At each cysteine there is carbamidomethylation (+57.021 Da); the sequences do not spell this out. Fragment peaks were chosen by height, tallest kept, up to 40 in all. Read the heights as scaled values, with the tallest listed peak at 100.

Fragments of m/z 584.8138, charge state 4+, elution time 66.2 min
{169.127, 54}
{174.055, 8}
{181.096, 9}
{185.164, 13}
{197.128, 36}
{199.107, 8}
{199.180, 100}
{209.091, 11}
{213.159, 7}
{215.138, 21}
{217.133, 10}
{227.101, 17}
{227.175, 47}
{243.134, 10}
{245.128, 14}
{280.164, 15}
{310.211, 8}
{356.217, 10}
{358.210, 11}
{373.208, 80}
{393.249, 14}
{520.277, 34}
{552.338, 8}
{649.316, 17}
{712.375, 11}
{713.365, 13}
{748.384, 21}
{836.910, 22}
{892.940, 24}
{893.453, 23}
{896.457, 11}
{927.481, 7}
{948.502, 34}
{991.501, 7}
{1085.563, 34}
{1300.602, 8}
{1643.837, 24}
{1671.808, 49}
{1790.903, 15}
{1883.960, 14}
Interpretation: ILEPVLGW(kyn)TTHHSIVEFPEK
P(correct): 80%
Neutral mass: 2335.226 Da
Assigned peaks:
int. VL-CO	185.164
int. PV	197.128
int. EP-CO	199.107
a2	199.180
int. EP-H2O	209.091
int. VL	213.159
int. LE-CO	215.138
int. FP-CO	217.133
int. EP	227.101
b2	227.175
int. LE	243.134
int. FP	245.128
int. PVL	310.211
b3	356.217
y3	373.208
y4	520.277
b5	552.338
y5	649.316
y6	748.384
y8	948.502
y9	1085.563
y14	1671.808
y16	1883.960

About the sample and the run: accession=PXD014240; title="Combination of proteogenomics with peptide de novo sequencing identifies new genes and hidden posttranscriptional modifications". The sample comes from Sordaria macrospora. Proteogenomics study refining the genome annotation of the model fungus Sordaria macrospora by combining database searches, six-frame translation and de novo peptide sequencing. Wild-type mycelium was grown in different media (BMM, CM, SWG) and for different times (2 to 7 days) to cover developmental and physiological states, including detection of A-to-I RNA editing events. The sample: strain: R19027 (wild type); genotype: wild type; genome: PRJNA391581; material: mycelium; time: 7 days; medium: BMM liquid medium; method: trypsin digestion, pH 8. Enzyme used for proteolysis: trypsin.